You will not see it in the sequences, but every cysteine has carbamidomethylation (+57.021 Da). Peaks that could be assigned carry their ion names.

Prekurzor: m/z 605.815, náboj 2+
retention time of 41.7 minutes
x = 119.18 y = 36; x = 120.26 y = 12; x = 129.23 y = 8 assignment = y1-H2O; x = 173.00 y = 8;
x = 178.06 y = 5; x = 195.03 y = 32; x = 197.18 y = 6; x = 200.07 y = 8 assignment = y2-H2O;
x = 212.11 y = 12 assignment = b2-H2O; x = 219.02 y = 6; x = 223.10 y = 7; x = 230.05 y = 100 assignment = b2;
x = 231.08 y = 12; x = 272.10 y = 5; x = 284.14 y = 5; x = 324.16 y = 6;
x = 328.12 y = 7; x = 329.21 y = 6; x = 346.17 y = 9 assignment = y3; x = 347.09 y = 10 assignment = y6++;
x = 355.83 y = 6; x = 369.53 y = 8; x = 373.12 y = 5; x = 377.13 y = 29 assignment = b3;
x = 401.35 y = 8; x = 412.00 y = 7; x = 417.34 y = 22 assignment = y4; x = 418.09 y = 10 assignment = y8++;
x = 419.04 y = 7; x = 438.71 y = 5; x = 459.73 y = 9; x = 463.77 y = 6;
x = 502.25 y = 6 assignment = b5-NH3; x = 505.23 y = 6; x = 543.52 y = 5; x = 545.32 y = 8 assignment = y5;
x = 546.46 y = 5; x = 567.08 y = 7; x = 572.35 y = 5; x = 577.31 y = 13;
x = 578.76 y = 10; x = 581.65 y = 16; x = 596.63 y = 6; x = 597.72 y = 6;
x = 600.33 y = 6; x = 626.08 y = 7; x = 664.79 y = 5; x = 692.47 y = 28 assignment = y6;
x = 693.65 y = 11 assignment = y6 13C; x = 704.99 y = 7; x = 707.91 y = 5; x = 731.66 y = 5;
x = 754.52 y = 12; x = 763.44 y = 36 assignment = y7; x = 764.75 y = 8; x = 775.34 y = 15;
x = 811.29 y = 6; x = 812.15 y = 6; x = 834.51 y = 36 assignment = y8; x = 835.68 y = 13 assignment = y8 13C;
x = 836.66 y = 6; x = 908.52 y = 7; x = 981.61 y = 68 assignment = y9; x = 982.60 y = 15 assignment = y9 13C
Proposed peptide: TQFAAFQAQAK [very strong, 99%]
Modified residues: none
Intensity explained: 53%
Bond coverage: 7 of 10
Measured neutral mass: 1209.615 Da

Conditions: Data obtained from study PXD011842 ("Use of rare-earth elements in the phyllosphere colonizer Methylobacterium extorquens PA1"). Material from Methylorubrum extorquens PA1 was analysed. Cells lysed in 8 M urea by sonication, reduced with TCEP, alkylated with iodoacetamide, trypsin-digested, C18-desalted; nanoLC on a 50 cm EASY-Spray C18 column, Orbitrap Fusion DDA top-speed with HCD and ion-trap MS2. Sample conditions: strain: PA1; material: bacterial cells; setting: in planta (Arabidopsis thaliana phyllosphere). The proteins had been digested by trypsin. Spectra were recorded on Orbitrap Fusion using HCD fragmentation. Fragment masses are of low resolution, good to about 0.5 m/z.